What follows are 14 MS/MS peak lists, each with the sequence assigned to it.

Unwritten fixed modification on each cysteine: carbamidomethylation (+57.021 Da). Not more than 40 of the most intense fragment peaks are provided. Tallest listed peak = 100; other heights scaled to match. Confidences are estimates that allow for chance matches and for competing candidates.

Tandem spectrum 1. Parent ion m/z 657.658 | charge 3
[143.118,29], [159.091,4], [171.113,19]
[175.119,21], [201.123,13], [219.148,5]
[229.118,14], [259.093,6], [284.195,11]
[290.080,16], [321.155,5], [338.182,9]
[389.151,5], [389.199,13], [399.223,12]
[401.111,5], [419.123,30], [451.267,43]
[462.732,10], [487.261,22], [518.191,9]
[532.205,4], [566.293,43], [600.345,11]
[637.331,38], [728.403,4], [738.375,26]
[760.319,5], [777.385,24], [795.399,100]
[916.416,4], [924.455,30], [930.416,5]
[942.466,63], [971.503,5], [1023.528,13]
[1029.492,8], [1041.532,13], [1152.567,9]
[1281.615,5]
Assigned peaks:
m/z 175.12: y1 +R
m/z 338.18: y2 +Y
m/z 451.27: y3 +L
m/z 566.29: y4 +D
m/z 637.33: y5 +A
m/z 738.38: y6 +T
m/z 795.40: y7 +G
m/z 942.47: y8 +F
m/z 1041.53: y9 +V
m/z 171.11: b2 +GL
m/z 284.20: b3 +L
m/z 399.22: b4 +D
m/z 930.42: b8
m/z 1029.49: b9 +V
m/z 321.16: y2-17
m/z 777.39: y7-18
m/z 389.20: y7-18(2+)
m/z 924.46: y8-18
m/z 462.73: y8-18(2+)
m/z 1023.53: y9-18
m/z 1152.57: y10-18
m/z 1281.62: y11-18
m/z 143.12: a2
m/z 201.12: internal LD-28
m/z 229.12: internal LD
m/z 259.09: internal EE
m/z 290.08: internal CE
m/z 389.15: internal DLC
m/z 401.11: internal CEE-18
m/z 419.12: internal CEE
m/z 518.19: internal DLCE
m/z 532.21: internal LCEE
Ranked matches:
1. GLLDLCEEVFGTADLYR [near certain, 99%]
Protein match: DnaJ homolog subfamily C member 9 (DNAJC9, Q8WXX5)
Species: Homo sapiens

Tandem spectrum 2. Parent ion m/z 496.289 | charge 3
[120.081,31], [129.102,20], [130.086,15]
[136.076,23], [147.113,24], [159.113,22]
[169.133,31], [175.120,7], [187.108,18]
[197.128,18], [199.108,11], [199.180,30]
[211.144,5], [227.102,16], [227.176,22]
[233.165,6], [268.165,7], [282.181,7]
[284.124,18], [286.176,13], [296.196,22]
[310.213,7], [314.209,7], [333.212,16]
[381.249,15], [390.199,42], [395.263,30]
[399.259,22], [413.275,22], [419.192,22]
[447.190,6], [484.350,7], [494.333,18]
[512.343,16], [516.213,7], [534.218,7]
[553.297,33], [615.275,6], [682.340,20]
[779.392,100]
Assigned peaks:
m/z 147.11: y1 +K
m/z 333.21: y3 +SV
m/z 553.30: y5 +GY
m/z 682.34: y6 +E
m/z 779.39: y7 +P
m/z 390.20: y7(2+)
m/z 227.18: b2 +LL
m/z 314.21: b3 +S
m/z 413.28: b4 +V
m/z 512.34: b5 +V
m/z 129.10: y1-18
m/z 130.09: y1-17
m/z 296.20: b3-18
m/z 395.26: b4-18
m/z 494.33: b5-18
m/z 199.18: a2
m/z 484.35: a5
m/z 159.11: internal SV-28
m/z 169.13: internal VP-28
m/z 187.11: internal SV
m/z 197.13: internal VP
m/z 199.11: internal PE-28
m/z 227.10: internal PE
m/z 268.17: internal SVV-18
m/z 284.12: internal PEG
m/z 286.18: internal SVV
m/z 399.26: internal LSVV
m/z 447.19: internal PEGY
m/z 534.22: internal PEGYS
m/z 136.08: Imm-Y
Ranked matches:
1. LLSVVPVPEGYSVK [near certain, 99%]
Protein match: Adipose-secreted signaling protein (ADISSP, Q9GZN8)
Species: Homo sapiens

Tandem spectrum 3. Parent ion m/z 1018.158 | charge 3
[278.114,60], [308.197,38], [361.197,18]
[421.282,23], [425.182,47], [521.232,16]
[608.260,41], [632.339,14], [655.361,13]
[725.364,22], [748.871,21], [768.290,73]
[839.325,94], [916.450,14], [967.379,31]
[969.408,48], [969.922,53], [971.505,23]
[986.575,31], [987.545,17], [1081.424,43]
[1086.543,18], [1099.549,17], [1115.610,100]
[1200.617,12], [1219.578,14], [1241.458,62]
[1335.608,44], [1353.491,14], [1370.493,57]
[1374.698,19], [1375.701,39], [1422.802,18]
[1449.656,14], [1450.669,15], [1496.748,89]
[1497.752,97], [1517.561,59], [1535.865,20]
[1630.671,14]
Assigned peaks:
m/z 361.20: y2 +WR
m/z 521.23: y3 +C
m/z 608.26: y4 +S
m/z 768.29: y5 +C
m/z 839.33: y6 +A
m/z 967.38: y7 +Q
m/z 1081.42: y8 +N
m/z 1241.46: y9 +C
m/z 1370.49: y10 +E
m/z 1517.56: y11 +F
m/z 1630.67: y12 +I
m/z 969.41: y15(2+) +PPL
m/z 986.58: b8
m/z 1115.61: b9 +E
m/z 655.36: b11(2+) +PP
m/z 1422.80: b12 +L
m/z 1535.87: b13 +I
m/z 1353.49: y10-17
m/z 308.20: internal PPL
m/z 421.28: internal PPLI
Ranked matches:
1. LLQEFNKIEPPLIFECNQACSCWR [near certain, 99%]
Protein match: Histone-lysine N-methyltransferase EHMT2 (EHMT2, Q96KQ7)
Species: Homo sapiens

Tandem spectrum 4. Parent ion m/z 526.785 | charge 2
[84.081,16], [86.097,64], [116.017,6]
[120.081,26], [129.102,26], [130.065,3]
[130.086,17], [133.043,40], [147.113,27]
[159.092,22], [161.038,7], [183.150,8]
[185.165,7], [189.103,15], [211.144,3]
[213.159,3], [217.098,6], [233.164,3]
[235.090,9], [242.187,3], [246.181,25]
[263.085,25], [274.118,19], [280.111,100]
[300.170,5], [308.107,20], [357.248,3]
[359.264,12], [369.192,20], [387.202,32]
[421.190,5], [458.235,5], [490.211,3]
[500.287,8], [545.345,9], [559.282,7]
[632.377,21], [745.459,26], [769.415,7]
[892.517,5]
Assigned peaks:
m/z 147.11: y1 +K
m/z 246.18: y2 +V
m/z 359.26: y3 +L
m/z 545.35: y4 +W
m/z 632.38: y5 +S
m/z 745.46: y6 +L
m/z 308.11: b2 +CF
m/z 421.19: b3 +L
m/z 129.10: y1-18
m/z 130.09: y1-17
m/z 490.21: b4-18
m/z 133.04: a1
m/z 280.11: a2
m/z 185.17: internal LV-28
m/z 213.16: internal LV
m/z 274.12: internal SW
m/z 300.17: internal WL
m/z 369.19: internal LSW-18
m/z 387.20: internal LSW
m/z 500.29: internal LSWL
m/z 84.08: Imm-K-17
m/z 86.10: Imm-L/I
m/z 120.08: Imm-F
m/z 159.09: Imm-W
Ranked matches:
1. CFLSWLVK [near certain, 99%]
Protein match: Regulator of nonsense transcripts 1 (UPF1, Q92900)
Species: Homo sapiens

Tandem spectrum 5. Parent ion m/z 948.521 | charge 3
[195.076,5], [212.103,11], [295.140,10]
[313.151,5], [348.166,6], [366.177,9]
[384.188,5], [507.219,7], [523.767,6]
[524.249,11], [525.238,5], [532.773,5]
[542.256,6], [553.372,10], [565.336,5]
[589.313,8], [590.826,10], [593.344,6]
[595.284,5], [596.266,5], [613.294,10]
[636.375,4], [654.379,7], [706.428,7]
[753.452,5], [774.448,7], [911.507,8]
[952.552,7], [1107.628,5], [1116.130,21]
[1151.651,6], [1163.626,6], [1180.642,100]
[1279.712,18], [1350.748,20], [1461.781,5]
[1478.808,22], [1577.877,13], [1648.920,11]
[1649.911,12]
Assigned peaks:
m/z 774.45: y7
m/z 911.51: y8 +H
m/z 1180.64: y11 +PTA
m/z 590.83: y11(2+)
m/z 1279.71: y12 +V
m/z 1350.75: y13 +A
m/z 1478.81: y14 +Q
m/z 1577.88: y15 +V
m/z 1648.92: y16 +A
m/z 1116.13: y22(2+)
m/z 1151.65: y23(2+) +A
m/z 212.10: b2 +NP
m/z 313.15: b3 +T
m/z 384.19: b4 +A
m/z 542.26: b6 +SA
m/z 613.29: b7 +A
m/z 1163.63: y11-17
m/z 1461.78: y14-17
m/z 195.08: b2-17
m/z 295.14: b3-18
m/z 366.18: b4-18
m/z 524.25: b6-18
m/z 595.28: b7-18
m/z 596.27: b7-17
m/z 1649.91: y16 iso1
Ranked matches:
1. NPTASAAPLGTTLAVQAVPTAHSIVQATR [very likely, 90%]
Protein match: Activating transcription factor 7-interacting protein 1 (ATF7IP, Q6VMQ6)
Species: Homo sapiens

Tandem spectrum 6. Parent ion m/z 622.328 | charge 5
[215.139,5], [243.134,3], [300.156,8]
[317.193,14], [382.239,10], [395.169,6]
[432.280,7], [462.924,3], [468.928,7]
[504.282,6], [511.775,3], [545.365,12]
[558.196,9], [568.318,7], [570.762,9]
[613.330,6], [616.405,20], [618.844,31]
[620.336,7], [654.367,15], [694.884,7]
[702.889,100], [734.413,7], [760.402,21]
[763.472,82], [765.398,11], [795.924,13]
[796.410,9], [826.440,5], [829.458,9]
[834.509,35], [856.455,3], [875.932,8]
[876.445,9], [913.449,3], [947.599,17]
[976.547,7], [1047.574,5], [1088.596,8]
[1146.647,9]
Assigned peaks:
m/z 317.19: y3 +AAR
m/z 765.40: y7
m/z 511.78: y9(2+) +TR
m/z 568.32: y10(2+) +L
m/z 618.84: y11(2+) +T
m/z 654.37: y12(2+) +A
m/z 702.89: y13(2+) +P
m/z 468.93: y13(3+)
m/z 760.40: y14(2+) +D
m/z 795.92: y15(2+) +A
m/z 875.93: y16(2+) +C
m/z 300.16: b3 +VAE
m/z 1146.65: b11
m/z 215.14: internal TL
m/z 243.13: internal EL
m/z 395.17: internal HGAE
m/z 558.20: internal PNCAD
Ranked matches:
1. VAELLLLHGAEPNCADPATLTRPVHDAAR [very likely, 90%]

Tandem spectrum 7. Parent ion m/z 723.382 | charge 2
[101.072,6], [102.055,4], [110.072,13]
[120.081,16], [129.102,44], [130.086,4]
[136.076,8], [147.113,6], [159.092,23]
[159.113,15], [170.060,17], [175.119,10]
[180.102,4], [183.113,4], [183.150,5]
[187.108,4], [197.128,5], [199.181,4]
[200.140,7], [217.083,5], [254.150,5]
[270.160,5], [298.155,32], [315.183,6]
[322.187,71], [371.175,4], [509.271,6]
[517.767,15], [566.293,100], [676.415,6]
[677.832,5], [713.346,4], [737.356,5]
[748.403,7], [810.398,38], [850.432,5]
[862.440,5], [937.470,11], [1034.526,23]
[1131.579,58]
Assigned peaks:
m/z 175.12: y1 +R
m/z 322.19: y2 +F
m/z 737.36: y6
m/z 937.47: y8 +SL
m/z 1034.53: y9 +P
m/z 517.77: y9(2+)
m/z 1131.58: y10 +P
m/z 566.29: y10(2+)
m/z 315.18: b2 +WK
m/z 298.16: b2-17
m/z 159.11: internal SV-28
m/z 187.11: internal SV
m/z 509.27: internal PPSLN
m/z 120.08: Imm-F
m/z 159.09: Imm-W
Ranked matches:
1. WKPPSLNSVDFR [near certain, 99%]
Protein match: mRNA-capping enzyme (RNGTT, O60942)
Species: Homo sapiens

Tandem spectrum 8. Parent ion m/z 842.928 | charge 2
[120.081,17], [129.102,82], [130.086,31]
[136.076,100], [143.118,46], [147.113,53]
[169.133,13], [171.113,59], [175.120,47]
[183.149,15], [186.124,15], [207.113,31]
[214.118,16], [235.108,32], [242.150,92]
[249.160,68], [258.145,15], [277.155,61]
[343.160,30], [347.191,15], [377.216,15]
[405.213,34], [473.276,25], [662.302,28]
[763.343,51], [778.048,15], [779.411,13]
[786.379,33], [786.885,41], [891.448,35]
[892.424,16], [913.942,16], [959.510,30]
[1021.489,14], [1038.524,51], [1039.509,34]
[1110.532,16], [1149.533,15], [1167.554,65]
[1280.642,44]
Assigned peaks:
m/z 147.11: y1 +K
m/z 347.19: y3 +AE
m/z 662.30: y6 +EAD
m/z 763.34: y7 +T
m/z 891.45: y8 +K
m/z 1038.52: y9 +F
m/z 1167.55: y10 +E
m/z 1280.64: y11 +I
m/z 171.11: b2 +GI
m/z 242.15: b3 +A
m/z 405.21: b4 +Y
m/z 129.10: y1-18
m/z 130.09: y1-17
m/z 258.15: y2-18
m/z 1021.49: y9-17
m/z 1149.53: y10-18
m/z 143.12: a2
m/z 377.22: a4
m/z 207.11: internal AY-28
m/z 235.11: internal AY
m/z 249.16: internal YI-28
m/z 277.16: internal YI
m/z 120.08: Imm-F
m/z 136.08: Imm-Y
Ranked matches:
1. GIAYIEFKTEADAEK [near certain, 98%]
Protein match: Nucleolin (NCL, P19338)
Species: Homo sapiens

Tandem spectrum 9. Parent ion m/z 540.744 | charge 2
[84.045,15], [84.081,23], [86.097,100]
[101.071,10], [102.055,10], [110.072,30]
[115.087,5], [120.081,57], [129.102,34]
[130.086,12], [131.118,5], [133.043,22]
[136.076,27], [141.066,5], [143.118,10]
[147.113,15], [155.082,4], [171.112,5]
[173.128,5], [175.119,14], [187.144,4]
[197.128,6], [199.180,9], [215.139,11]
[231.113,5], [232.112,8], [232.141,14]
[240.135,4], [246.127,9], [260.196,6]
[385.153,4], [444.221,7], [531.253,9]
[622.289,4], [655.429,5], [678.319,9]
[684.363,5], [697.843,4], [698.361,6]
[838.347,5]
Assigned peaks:
m/z 175.12: y1 +R
m/z 232.14: y2 +G
m/z 444.22: y4 +PD
m/z 531.25: y5 +S
m/z 678.32: y6 +F
m/z 838.35: y7 +C
m/z 385.15: b3-18
m/z 102.06: a1
m/z 215.14: a2
m/z 84.05: Imm-E-18
m/z 86.10: Imm-L/I
m/z 120.08: Imm-F
m/z 133.04: Imm-C(cam)
Ranked matches:
1. ELCFSPDGR [near certain, 99%]
Protein match: DDB1- and CUL4-associated factor 10 (DCAF10, Q5QP82)
Species: Homo sapiens

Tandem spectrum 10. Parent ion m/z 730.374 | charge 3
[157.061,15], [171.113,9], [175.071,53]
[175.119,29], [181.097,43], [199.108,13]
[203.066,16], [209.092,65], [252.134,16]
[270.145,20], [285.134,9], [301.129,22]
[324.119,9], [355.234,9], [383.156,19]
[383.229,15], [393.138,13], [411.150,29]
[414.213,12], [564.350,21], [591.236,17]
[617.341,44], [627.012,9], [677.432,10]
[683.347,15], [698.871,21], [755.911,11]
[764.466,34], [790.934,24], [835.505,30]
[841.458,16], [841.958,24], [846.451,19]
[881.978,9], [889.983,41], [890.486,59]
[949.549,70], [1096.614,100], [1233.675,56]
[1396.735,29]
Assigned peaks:
m/z 175.12: y1 +R
m/z 564.35: y4 +YLL
m/z 677.43: y5 +L
m/z 764.47: y6 +S
m/z 835.51: y7 +A
m/z 949.55: y8 +N
m/z 1096.61: y9 +F
m/z 1233.68: y10 +H
m/z 617.34: y10(2+)
m/z 1396.74: y11 +Y
m/z 698.87: y11(2+)
m/z 790.93: y13(2+) +AL
m/z 841.46: y14(2+) +T
m/z 889.98: y15(2+) +P
m/z 209.09: b2 +[Gln->pyro-Glu]-QP
m/z 324.12: b3 +D
m/z 411.15: b4 +S
m/z 393.14: b4-18
m/z 591.24: b6-18
m/z 181.10: a2
m/z 383.16: a4
m/z 171.11: internal PT-28
m/z 175.07: internal DS-28
m/z 199.11: internal PT
m/z 203.07: internal DS
m/z 252.13: internal PTA-18
m/z 270.15: internal PTA
m/z 285.13: internal HF
m/z 301.13: internal YH
m/z 383.23: internal PTAL
m/z 414.21: internal LYH
m/z 683.35: internal PTALYH
m/z 841.96: y14(2+) iso1
m/z 890.49: y15(2+) iso1
Ranked matches:
1. [Gln->pyro-Glu]-QPDSPTALYHFNASLYLLR [near certain, 99%]
Protein match: Myb-binding protein 1A (MYBBP1A, Q9BQG0)
Species: Homo sapiens

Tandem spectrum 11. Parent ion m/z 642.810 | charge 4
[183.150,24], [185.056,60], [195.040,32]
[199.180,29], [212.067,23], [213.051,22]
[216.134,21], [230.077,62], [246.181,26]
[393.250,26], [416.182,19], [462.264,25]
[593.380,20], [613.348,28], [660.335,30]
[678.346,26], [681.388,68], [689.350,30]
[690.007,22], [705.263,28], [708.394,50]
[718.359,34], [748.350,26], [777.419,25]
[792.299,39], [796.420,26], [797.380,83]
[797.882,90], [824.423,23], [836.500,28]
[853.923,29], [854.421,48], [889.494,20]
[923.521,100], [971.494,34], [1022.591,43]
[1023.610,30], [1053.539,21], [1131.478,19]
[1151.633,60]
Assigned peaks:
m/z 246.18: y2 +VK
m/z 393.25: y3 +F
m/z 708.39: y6 +DSI
m/z 923.52: y8 +SK
m/z 462.26: y8(2+)
m/z 1022.59: y9 +V
m/z 1151.63: y10 +E
m/z 681.39: y12(2+) +PI
m/z 796.42: y14(2+) +DD
m/z 660.34: y18(3+)
m/z 689.35: y19(3+) +S
m/z 718.36: y20(3+) +S
m/z 230.08: b2 +DN
m/z 212.07: b2-18
m/z 213.05: b2-17
m/z 216.13: internal SK
Ranked matches:
1. DNWSSSDGKDDPIEVSKDSIFVK [near certain, 99%]
Protein match: Nuclear pore complex protein Nup133 (NUP133, Q8WUM0)
Species: Homo sapiens

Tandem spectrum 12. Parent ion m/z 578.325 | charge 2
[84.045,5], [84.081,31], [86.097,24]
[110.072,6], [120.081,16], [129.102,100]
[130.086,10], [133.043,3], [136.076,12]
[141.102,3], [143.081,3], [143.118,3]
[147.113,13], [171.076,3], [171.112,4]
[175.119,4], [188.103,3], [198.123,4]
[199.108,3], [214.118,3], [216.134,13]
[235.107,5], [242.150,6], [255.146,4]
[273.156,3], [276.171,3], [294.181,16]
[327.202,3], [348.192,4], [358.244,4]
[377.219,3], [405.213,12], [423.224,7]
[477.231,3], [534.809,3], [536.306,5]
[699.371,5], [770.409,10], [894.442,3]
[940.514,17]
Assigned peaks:
m/z 147.11: y1 +K
m/z 294.18: y2 +F
m/z 423.22: y3 +E
m/z 536.31: y4 +I
m/z 699.37: y5 +Y
m/z 770.41: y6 +A
m/z 940.51: y8 +GI
m/z 534.81: y9(2+) +K
m/z 216.13: b2 +SK
m/z 273.16: b3 +G
m/z 129.10: y1-18
m/z 130.09: y1-17
m/z 276.17: y2-18
m/z 405.21: y3-18
m/z 198.12: b2-18
m/z 199.11: b2-17
m/z 255.15: b3-18
m/z 143.12: internal GI-28
m/z 171.11: internal GI
m/z 235.11: internal AY
m/z 242.15: internal GIA
m/z 348.19: internal IAY
m/z 477.23: internal AYIE
m/z 84.05: Imm-E-18
m/z 84.08: Imm-K-17
m/z 86.10: Imm-L/I
m/z 120.08: Imm-F
m/z 136.08: Imm-Y
Ranked matches:
1. SKGIAYIEFK [near certain, 99%]
Protein match: Nucleolin (NCL, P19338)
Species: Homo sapiens

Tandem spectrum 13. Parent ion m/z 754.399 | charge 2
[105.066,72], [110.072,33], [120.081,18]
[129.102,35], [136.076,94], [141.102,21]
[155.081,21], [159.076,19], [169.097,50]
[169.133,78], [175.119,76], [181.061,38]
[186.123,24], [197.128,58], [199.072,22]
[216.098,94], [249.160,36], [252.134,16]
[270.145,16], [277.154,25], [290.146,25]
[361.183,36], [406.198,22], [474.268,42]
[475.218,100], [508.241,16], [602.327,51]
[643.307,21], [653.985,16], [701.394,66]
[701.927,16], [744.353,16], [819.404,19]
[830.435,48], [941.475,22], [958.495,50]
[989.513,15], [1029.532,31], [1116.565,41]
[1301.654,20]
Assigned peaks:
m/z 819.40: y6
m/z 989.51: y8 +AV
m/z 277.15: b2 +IY
m/z 406.20: b3 +E
m/z 129.10: y1-18
m/z 249.16: a2
m/z 136.08: Imm-Y
Ranked matches:
1. IYELAVWDENKK [very likely, 90%]
Protein match: Zinc finger protein 318 (ZNF318, Q5VUA4)
Species: Homo sapiens

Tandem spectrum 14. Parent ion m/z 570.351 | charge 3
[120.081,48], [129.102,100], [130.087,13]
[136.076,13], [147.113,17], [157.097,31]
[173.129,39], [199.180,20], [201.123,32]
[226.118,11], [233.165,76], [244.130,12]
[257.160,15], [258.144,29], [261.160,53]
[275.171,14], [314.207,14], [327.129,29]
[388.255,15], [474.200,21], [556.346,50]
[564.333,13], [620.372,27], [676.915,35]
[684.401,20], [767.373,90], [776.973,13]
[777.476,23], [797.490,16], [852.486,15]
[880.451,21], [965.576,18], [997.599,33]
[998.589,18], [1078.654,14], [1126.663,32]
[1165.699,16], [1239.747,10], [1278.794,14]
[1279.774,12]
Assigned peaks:
m/z 147.11: y1 +K
m/z 275.17: y2 +Q
m/z 388.26: y3 +L
m/z 556.35: y5 +PA
m/z 1126.66: y10
m/z 1239.75: y11 +L
m/z 620.37: y11(2+)
m/z 676.92: y12(2+) +L
m/z 776.97: y14(2+) +SL
m/z 157.10: b2 +GV
m/z 244.13: b3 +S
m/z 130.09: y1-17
m/z 257.16: y2-18
m/z 258.14: y2-17
m/z 226.12: b3-18
m/z 129.10: a2
m/z 314.21: internal SLL
m/z 777.48: y14(2+) iso1
Ranked matches:
1. GVSLLLSVLRDPALQK [near certain, 99%]
Protein match: Separin (ESPL1, Q14674)
Species: Homo sapiens

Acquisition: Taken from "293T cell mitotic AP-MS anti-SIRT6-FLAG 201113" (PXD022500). Source organism: Homo sapiens. The sample: strain: HEK293T; material: cells; treatment: paclitaxel (mitotic arrest); time: mitosis; medium: DMEM with 10% fetal bovine serum; extract: anti-FLAG immunoprecipitation, in-gel digest. Digested with trypsin. Fragment spectra were generated by HCD and measured on Q Exactive HF.